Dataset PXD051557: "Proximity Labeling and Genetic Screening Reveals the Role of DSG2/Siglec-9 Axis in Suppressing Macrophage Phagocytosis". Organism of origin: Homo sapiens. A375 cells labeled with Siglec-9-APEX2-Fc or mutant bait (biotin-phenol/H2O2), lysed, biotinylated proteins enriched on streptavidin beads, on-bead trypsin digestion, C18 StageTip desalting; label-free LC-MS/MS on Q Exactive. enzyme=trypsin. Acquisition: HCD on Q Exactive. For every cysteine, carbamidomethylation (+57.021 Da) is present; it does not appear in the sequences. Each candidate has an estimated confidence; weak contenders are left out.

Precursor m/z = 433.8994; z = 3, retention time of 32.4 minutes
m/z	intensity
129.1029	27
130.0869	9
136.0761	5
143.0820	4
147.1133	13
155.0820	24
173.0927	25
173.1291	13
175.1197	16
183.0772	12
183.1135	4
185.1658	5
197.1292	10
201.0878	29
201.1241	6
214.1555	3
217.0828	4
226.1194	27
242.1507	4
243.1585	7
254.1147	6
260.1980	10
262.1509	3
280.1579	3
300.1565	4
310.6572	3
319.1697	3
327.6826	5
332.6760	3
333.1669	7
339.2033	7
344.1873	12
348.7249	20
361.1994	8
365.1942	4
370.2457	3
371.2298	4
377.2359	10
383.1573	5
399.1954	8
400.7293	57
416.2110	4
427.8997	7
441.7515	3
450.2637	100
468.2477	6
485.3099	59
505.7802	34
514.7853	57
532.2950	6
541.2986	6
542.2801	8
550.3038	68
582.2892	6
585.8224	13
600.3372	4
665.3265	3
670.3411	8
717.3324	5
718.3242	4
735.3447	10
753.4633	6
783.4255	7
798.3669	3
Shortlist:
* EAAEVLQNNRR	confident
Mods: none
Calculated mass: 1298.6691 Da
Error: +5.6 ppm
Share of listed intensity explained: 57%
Bond coverage: 8 of 10
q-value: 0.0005
Protein match: NEDD8-conjugating enzyme Ubc12 (UBE2M, P61081)
Position in protein: 148-158
Organism: Homo sapiens
Neutral mass: 1298.676 Da
Stretches of unproven order: N8-R10
Identified fragments: 450.2637 y7^2, 550.3038 y9^2, 514.7853 y8^2, 400.7293 y6^2, 505.7802 y8-H2O^2, 201.0878 b2, 173.0927 a2, 175.1197 y1, 585.8224 y10^2, 183.0772 b2-H2O, 344.1873 y5^2, 670.3411 y5-NH3, 542.2801 y4-NH3, 783.4255 y6-NH3, 427.8997 precursor-H2O^3, 541.2986 y9-H2O^2, 254.1147 b3-H2O, 383.1573 b4-H2O, 143.0820 internal-AA, 242.1507 internal-LQ, 300.1565 internal-AEV, 214.1555 internal-LQ-CO, 441.7515 y7-NH3^2, 280.1579 y4^2